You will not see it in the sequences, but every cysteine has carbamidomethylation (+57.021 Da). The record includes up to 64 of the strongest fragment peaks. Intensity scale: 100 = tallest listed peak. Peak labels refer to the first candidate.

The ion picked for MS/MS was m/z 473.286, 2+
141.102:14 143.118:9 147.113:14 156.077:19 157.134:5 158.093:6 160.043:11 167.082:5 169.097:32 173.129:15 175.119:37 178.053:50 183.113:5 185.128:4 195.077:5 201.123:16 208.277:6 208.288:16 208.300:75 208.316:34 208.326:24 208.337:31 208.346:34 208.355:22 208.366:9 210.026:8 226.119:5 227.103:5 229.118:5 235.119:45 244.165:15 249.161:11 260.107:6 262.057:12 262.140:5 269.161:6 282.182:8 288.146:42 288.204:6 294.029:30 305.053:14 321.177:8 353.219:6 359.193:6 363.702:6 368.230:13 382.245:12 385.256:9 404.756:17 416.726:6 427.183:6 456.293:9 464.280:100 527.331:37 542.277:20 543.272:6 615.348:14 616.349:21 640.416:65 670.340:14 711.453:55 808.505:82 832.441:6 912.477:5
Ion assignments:
141.102  internal PA-CO
157.134  internal AL-CO
158.093  y_1-NH3
169.097  internal PA
175.119  y_1
185.128  internal AL
235.119  b_2
282.182  internal PAL
288.146  b_3-H2O
288.204  y_2
353.219  internal PALA
368.230  y_3-NH3
385.256  y_3
404.756  y_8^2+
456.293  y_4
464.280  prec-H2O^2+
527.331  y_5
640.416  y_6
711.453  y_7
808.505  y_8
Best match: HPALAAPLR (99%)
Modified residues: none
Molecular formula: C43H72N14O10
Monoisotopic mass: 944.5556 Da
Bond coverage: 8 of 8
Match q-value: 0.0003

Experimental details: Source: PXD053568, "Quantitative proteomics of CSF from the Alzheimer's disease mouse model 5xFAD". Species of origin: Mus musculus. Sample details: material: cerebrospinal fluid. Digestion enzyme: trypsin. Acquisition: HCD on Q Exactive HF.